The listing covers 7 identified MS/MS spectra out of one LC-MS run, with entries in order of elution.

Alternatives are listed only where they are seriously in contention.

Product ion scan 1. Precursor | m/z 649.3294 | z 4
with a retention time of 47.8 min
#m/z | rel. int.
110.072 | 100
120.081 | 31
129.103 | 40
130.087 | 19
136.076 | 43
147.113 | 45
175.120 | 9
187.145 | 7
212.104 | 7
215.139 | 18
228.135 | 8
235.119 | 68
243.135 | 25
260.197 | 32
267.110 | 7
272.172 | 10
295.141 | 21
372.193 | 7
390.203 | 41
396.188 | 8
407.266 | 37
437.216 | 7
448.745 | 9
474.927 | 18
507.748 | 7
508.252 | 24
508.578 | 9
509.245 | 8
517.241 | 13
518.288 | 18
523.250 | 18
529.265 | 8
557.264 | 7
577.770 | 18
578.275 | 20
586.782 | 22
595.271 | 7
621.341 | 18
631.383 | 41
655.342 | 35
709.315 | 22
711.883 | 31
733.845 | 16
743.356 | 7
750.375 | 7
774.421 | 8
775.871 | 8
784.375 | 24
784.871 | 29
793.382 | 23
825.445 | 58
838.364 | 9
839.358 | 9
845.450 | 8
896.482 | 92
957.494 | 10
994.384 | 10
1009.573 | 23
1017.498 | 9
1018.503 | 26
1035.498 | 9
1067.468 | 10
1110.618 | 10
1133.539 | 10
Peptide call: HPGQHKDDVASPGGTTIAGIHELEK, fairly high, 90%
Species: Solanum lycopersicum
Order not fixed by the main ion series: H1-P2, G3-H5, K6-V9, A10-S11, P12-T15, G19-I20, E22-E24
Fragment matches: 110.072: imm. H; 129.103: y1-H2O; 130.087: y1-NH3; 147.113: y1; 187.145: int(TI-CO); 212.104: int(PGG); 215.139: int(TI); 235.119: b2; 243.135: int(EL); 267.110: int(HE); 437.216: int(GIHE); 448.745: y8(2+); 474.927: y14(3+); 507.748: b9(2+); 509.245: int(QHKD); 518.288: y4; 529.265: a5; 557.264: b5; 577.770: b11-H2O(2+); 578.275: b11-H2O(2+) iso1; 586.782: b11(2+); 655.342: y5; 711.883: y14(2+); 733.845: b15-H2O(2+); 784.375: b16-H2O(2+); 784.871: b16-NH3(2+); 793.382: b16(2+); 825.445: y7; 896.482: y8; 1009.573: y9; 1110.618: y10

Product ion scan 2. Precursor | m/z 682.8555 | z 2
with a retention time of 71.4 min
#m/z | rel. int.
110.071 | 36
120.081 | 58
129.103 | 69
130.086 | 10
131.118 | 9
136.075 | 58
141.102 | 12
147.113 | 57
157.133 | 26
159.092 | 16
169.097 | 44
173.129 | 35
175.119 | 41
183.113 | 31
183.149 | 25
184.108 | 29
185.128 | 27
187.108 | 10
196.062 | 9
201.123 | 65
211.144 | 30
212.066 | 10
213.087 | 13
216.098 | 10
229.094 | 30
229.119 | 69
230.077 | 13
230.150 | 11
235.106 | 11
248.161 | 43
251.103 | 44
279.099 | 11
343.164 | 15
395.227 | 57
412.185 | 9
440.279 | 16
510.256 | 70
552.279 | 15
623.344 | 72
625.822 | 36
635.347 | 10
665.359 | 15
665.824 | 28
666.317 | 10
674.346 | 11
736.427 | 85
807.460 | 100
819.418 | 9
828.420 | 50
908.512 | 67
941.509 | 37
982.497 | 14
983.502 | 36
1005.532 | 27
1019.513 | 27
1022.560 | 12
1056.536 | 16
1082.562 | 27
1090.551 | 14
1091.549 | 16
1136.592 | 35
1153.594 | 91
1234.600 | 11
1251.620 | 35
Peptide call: LDNNTALLDFTK, high, 99%
Species: Solanum lycopersicum
Order not fixed by the main ion series: none
Fragment matches: 120.081: imm. F; 129.103: y1-H2O; 130.086: y1-NH3; 147.113: y1; 157.133: int(AL-CO); 185.128: int(AL); 201.123: a2; 216.098: int(NT); 229.094: int(NN); 229.119: b2; 230.077: int(DN); 230.150: y2-H2O; 248.161: y2; 343.164: b3; 395.227: y3; 510.256: y4; 623.344: y5; 674.346: prec-NH3(2+); 736.427: y6; 807.460: y7; 908.512: y8; 1005.532: y9-NH3; 1022.560: y9; 1136.592: y10; 1234.600: y11-NH3; 1251.620: y11

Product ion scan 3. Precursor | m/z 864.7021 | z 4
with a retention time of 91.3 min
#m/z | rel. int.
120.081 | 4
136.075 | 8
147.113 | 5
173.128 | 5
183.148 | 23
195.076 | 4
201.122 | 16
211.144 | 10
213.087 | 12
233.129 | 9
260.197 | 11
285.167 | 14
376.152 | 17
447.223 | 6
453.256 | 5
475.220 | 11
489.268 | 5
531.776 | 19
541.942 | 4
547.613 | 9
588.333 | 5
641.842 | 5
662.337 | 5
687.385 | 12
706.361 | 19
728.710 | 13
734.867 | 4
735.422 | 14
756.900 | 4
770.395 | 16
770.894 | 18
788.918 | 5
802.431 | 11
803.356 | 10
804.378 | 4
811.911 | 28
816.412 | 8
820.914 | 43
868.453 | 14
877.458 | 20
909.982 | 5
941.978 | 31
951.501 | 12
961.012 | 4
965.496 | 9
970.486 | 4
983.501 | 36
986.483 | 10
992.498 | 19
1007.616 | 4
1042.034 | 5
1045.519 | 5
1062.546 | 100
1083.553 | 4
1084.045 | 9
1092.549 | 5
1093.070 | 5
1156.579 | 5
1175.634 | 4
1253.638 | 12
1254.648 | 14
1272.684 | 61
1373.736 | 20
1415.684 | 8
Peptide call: RQPAGPKPGFM(+15.99)VEGATLETVTPIPYDVVNDLK, high, 99%
Species: Solanum lycopersicum
Order not fixed by the main ion series: R1-Q2, P3-A4, G5-K7, P8-V12, D26-V27, N29-D30
Fragment matches: 120.081: imm. F; 136.075: imm. Y; 147.113: y1; 173.128: int(TV-CO); 183.148: int(PI-CO); 201.122: int(TV); 211.144: int(PI); 260.197: y2; 285.167: b2; 376.152: int(M(+15.99)VE); 453.256: b4; 475.220: int(PYDV); 489.268: y4; 531.776: y9(2+); 547.613: b16(3+); 588.333: y5; 641.842: b12(2+); 706.361: b13(2+); 728.710: b21(3+); 734.867: b14(2+); 735.422: b7; 770.395: b15(2+); 770.894: b15(2+) iso1; 802.431: y7; 811.911: b16-H2O(2+); 820.914: b16(2+); 868.453: b17-H2O(2+); 877.458: b17(2+); 941.978: b18(2+); 965.496: y8; 983.501: b19-H2O(2+); 992.498: b19(2+); 1042.034: b20(2+); 1045.519: y9-NH3; 1062.546: y9; 1083.553: b21-H2O(2+); 1084.045: b21-NH3(2+); 1092.549: b21(2+); 1175.634: y10; 1272.684: y11; 1373.736: y12

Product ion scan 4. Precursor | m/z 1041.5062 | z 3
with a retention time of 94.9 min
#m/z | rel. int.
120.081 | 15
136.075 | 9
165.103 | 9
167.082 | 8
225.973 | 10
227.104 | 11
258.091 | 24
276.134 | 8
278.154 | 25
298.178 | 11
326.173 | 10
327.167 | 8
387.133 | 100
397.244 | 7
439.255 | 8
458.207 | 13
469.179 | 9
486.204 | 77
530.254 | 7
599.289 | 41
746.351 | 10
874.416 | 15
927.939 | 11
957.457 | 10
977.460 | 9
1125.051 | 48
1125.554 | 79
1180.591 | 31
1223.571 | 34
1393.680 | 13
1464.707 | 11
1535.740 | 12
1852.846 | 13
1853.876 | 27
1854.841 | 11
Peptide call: C(+57.02)PEVLFQPSLVGMEAAGIHETTYNSIMK, fairly high, 90%
Species: Solanum lycopersicum
Order not fixed by the main ion series: C1-P2, P8-V11, G12-E14, G17-I18, H19-E20, T21-I26, M27-K28
Fragment matches: 120.081: imm. F; 136.075: imm. Y; 227.104: int(PE); 258.091: b2; 276.134: int(FQ); 278.154: y2; 298.178: int(PSL); 326.173: int(PEV); 387.133: b3; 397.244: int(PSLV); 439.255: int(PEVL); 458.207: a4; 486.204: b4; 599.289: b5; 746.351: b6; 874.416: b7; 957.457: y8; 1125.051: y21(2+); 1125.554: b21-NH3(2+); 1223.571: y10; 1393.680: y12; 1464.707: y13; 1535.740: y14; 1852.846: y17

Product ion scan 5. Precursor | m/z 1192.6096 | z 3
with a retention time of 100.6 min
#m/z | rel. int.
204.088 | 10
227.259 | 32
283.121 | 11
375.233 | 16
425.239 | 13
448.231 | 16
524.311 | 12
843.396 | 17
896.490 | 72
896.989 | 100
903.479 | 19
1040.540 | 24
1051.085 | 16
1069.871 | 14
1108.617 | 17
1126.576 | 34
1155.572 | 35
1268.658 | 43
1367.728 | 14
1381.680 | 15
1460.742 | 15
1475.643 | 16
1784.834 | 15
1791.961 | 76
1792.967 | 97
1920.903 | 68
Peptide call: DAMNNLGSDSDKINPLVPVDLVIDHSVQVDVTR, fairly high, 90%
Species: Solanum lycopersicum
Order not fixed by the main ion series: D1-N14, P15-L16, P18-L21, S26-D30, V31-R33
Fragment matches: 375.233: y3; 425.239: int(PVDL); 524.311: int(PVDLV); 843.396: b16(2+); 896.490: y16(2+); 896.989: y16(2+) iso1; 903.479: y8; 1040.540: y9; 1051.085: y19(2+); 1155.572: y10; 1268.658: y11; 1367.728: y12; 1475.643: b14; 1784.834: b17; 1791.961: y16; 1792.967: y16 iso1

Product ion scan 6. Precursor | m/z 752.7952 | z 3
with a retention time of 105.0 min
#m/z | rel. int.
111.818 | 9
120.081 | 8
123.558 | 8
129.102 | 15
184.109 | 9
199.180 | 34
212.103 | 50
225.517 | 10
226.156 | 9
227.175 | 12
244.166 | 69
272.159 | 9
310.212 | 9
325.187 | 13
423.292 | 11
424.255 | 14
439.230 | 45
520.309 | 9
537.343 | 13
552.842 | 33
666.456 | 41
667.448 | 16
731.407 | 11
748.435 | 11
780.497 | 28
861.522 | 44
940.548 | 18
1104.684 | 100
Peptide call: LLAGVTIASGGVLPNINPVLLPK, fairly high, 90%
Species: Solanum lycopersicum
Order not fixed by the main ion series: A3-G11, V12-L13, P14-I16, P18-L21, P22-K23
Fragment matches: 129.102: y1-H2O; 184.109: int(PN-CO); 199.180: a2; 212.103: int(PN); 226.156: y2-H2O; 227.175: b2; 244.166: y2; 272.159: int(IAS); 310.212: int(VLP); 325.187: int(LPN); 424.255: int(VLPN); 439.230: int(PNIN); 537.343: b6-H2O; 552.842: y10(2+); 666.456: y6; 780.497: y7; 940.548: b11; 1104.684: y10

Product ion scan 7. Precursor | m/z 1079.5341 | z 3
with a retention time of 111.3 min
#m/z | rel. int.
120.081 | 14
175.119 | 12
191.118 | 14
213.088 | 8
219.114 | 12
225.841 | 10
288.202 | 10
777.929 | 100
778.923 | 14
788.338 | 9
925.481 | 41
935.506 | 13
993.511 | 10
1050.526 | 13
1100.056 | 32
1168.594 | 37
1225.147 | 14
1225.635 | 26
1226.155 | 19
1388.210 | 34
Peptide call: AFEDPDIIHVDDTVDPVRDLEVISEELR, fairly high, 90%
Species: Solanum lycopersicum
Order not fixed by the main ion series: A1-F2, E3-I7, T13-D15, P16-E26
Fragment matches: 120.081: imm. F; 175.119: y1; 191.118: a2; 213.088: int(DP); 219.114: b2; 288.202: y2; 777.929: y13(2+); 788.338: b7; 935.506: y16(2+); 1050.526: y18(2+); 1100.056: y19(2+); 1168.594: y20(2+); 1225.147: y21(2+)

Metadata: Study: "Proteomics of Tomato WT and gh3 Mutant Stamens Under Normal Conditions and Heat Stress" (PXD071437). Derived from Solanum lycopersicum. Conditions of this sample: strain: Micro-Tom; material: stamens from 10 mm floral buds. The proteins were cleaved with trypsin. Source instrument: Q Exactive.